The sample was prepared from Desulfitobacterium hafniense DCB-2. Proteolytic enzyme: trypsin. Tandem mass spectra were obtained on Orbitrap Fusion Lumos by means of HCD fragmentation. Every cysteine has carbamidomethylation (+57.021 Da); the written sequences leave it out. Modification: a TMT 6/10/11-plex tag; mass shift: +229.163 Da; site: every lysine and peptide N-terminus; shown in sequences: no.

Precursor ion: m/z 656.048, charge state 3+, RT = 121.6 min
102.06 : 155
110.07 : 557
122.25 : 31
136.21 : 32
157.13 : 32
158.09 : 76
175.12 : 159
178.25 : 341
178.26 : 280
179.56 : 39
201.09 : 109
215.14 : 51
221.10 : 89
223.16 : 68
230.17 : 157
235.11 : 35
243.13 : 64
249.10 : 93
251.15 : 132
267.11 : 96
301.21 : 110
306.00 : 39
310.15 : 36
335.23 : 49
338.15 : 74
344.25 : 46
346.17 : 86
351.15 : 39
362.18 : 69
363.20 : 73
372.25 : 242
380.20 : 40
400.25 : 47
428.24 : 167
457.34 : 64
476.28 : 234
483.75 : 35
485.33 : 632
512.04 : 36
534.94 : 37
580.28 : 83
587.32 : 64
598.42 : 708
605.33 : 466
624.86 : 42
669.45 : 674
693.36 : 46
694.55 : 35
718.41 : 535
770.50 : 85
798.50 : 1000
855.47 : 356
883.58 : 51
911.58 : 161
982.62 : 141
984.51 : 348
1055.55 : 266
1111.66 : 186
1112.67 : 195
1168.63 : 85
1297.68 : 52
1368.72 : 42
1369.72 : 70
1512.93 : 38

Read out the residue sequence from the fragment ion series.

Converting the precursor at m/z 656.048 (3+) to neutral mass gives 1965.122 Da.

Stepping through the y ions from the C-terminus, beginning from water plus a proton (19.018):
y1 175.12: +156.10 = R
y3 363.20: +188.08 = a gap, perhaps G + M, or S + T
y4 476.28: +113.08 = L/I
y5 605.33: +129.05 = E
y6 718.41: +113.08 = L/I
y7 855.47: +137.06 = H
y8 984.51: +129.04 = E
y9 1055.55: +71.04 = A
y10 1168.63: +113.08 = L/I
y11 1297.68: +129.05 = E
y12 1368.72: +71.04 = A
From the last y ion up to MH+: 597.41 = a gap, left open

b series, N-terminal end first, starting from the mass of a proton (1.007):
b1 301.21: +300.20 = A with the terminal +229.16
b2 372.25: +71.04 = A
b3 485.33: +113.08 = L/I
b4 598.42: +113.09 = L/I
b5 669.45: +71.03 = A
b6 798.50: +129.05 = E
b7 911.58: +113.08 = L/I
b8 982.62: +71.04 = A
b9 1111.66: +129.04 = E

Reading, N- to C-terminus: AALLAELAEHLEL[gap 188.08]R (unresolved stretches are given as masses). Mass does not tell L from I, so L stands for either.

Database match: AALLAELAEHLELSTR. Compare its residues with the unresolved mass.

ST weighs 188.080, for the gap of 188.08.
Whole peptide: calculated 1965.110 Da, measured 1965.122.

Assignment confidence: secure, 99%
Ions assigned:
m/z 102.06: imm E
m/z 110.07: imm H
m/z 158.09: y1-17
m/z 175.12: y1
m/z 201.09: int(AE)
m/z 215.14: int(EL-28)
m/z 223.16: int(HL-28)
m/z 230.17: whole tag
m/z 243.13: int(EL)
m/z 249.10: int(EH-18)
m/z 251.15: int(HL)
m/z 267.11: int(EH)
m/z 301.21: b1
m/z 338.15: int(AEH)
m/z 344.25: a2
m/z 346.17: y3-17
m/z 362.18: int(EHL-18)
m/z 363.20: y3
m/z 372.25: b2
m/z 380.20: int(EHL)
m/z 428.24: y7^2
m/z 457.34: a3
m/z 476.28: y4
m/z 483.75: y8-18^2
m/z 485.33: b3
m/z 587.32: y5-18
m/z 598.42: b4
m/z 605.33: y5
m/z 624.86: b10^2
m/z 669.45: b5
m/z 718.41: y6
m/z 770.50: a6
m/z 798.50: b6
m/z 855.47: y7
m/z 883.58: a7
m/z 911.58: b7
m/z 982.62: b8
m/z 984.51: y8
m/z 1055.55: y9
m/z 1111.66: b9
m/z 1112.67: b9 M+1
m/z 1168.63: y10
m/z 1297.68: y11
m/z 1368.72: y12